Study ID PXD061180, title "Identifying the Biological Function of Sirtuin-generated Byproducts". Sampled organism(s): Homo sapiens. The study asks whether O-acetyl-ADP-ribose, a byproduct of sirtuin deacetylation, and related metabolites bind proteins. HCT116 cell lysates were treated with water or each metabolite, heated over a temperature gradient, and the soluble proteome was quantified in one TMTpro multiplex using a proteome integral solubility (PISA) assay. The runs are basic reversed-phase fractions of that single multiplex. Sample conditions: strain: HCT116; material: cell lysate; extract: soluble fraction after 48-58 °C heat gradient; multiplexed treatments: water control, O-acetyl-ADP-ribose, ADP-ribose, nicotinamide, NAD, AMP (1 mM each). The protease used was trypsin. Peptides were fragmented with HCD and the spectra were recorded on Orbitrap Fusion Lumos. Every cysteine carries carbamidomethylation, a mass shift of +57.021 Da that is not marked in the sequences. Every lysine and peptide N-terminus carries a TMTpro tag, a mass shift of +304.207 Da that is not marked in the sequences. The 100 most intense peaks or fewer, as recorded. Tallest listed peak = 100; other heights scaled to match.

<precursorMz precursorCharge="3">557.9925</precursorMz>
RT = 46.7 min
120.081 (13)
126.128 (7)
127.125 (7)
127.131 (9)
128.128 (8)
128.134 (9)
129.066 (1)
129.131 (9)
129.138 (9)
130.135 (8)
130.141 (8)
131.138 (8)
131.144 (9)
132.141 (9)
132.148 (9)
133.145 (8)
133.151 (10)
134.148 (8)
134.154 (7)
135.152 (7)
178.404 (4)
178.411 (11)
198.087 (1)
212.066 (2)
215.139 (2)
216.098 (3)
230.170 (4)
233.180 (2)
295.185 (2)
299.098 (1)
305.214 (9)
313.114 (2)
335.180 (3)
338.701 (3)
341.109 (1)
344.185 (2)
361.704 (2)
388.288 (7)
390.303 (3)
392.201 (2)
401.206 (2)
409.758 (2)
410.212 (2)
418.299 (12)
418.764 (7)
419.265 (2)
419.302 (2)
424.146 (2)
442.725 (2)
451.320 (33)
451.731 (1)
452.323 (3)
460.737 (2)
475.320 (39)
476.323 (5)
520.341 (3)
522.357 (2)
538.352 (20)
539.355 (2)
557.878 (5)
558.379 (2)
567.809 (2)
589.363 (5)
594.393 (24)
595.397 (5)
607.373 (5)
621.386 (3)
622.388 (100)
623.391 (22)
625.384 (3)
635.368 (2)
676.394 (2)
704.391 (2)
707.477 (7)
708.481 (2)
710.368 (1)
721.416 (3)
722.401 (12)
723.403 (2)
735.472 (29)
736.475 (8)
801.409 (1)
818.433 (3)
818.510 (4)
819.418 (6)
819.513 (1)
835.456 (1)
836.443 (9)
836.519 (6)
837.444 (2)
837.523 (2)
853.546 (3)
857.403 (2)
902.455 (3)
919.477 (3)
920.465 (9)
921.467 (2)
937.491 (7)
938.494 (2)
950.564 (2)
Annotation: y1 +K at 451.320; y2 +S at 538.352; y3 +S at 625.384; y4 +N[Ammonia-loss] at 722.401; y4 2+ at 361.704; y5 +N at 836.443; y6 +T at 937.491; b1 +L at 418.299; b2 +G at 475.320; b3 +F at 622.388; b4 +I at 735.472; b5 +T at 836.519; b6 +N at 950.564; y2-H2O at 520.341; y3-H2O at 607.373; y4-H2O at 704.391; y5-H2O at 818.433; y5-NH3 at 819.418; y5-NH3 2+ at 410.212; y6-H2O at 919.477; y6-NH3 at 920.465; y6-NH3 2+ at 460.737; b5-H2O at 818.510; a1 at 390.303; a3 at 594.393; a4 at 707.477; internal TN-H2O at 198.087; internal NN[Ammonia-loss] at 212.066; internal IT at 215.139; internal TN at 216.098; internal NN[Ammonia-loss]S at 299.098; internal TNN[Ammonia-loss] at 313.114; imm(F) at 120.081; cleaved tag at 305.214; reporter ion at 126.128; reporter ion at 127.125; reporter ion at 127.131; reporter ion at 128.128; reporter ion at 128.134; reporter ion at 129.131; reporter ion at 129.138; reporter ion at 130.135; reporter ion at 130.141; reporter ion at 131.138; reporter ion at 131.144; reporter ion at 132.141; reporter ion at 132.148; reporter ion at 133.145; reporter ion at 133.151; reporter ion at 134.148; reporter ion at 134.154; reporter ion at 135.152; b1 isotope at 419.302; y1 isotope at 452.323; b2 isotope at 476.323; y2 isotope at 539.355; a3 isotope at 595.397; b3 isotope at 623.391; a4 isotope at 708.481; y4 isotope at 723.403; b4 isotope at 736.475; b5-H2O isotope at 819.513; y5 isotope at 837.444; b5 isotope at 837.523; y6-NH3 isotope at 921.467; y6 isotope at 938.494
Matches:
#1 LGFITNN[Ammonia-loss]SSK: good, 90%
Molecular formula: C63[13C]14H124N14[15N]4O22
Precursor mass error: +4.1 ppm
Cleavages seen: 9 of 9
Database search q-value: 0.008
Protein: Glycerol-3-phosphate phosphatase (PGP, A6NDG6)
Protein's organism: Homo sapiens